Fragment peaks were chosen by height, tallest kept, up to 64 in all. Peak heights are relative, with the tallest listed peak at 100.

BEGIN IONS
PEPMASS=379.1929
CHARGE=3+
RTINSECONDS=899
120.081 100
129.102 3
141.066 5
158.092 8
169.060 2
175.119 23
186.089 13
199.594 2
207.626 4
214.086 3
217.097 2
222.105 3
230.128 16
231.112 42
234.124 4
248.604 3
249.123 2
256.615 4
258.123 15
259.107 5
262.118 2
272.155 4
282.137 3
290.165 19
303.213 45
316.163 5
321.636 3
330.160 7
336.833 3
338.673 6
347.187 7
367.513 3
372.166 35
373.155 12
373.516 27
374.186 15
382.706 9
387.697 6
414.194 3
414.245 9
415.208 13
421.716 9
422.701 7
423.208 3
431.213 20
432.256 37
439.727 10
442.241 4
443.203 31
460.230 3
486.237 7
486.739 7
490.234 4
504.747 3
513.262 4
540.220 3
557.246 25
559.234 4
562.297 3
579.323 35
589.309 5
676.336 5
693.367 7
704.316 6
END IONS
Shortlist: none found

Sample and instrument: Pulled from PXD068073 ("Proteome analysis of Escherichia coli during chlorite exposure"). Origin (species): Escherichia coli. Protein cleavage by trypsin. For these measurements the instrument was Orbitrap Astral.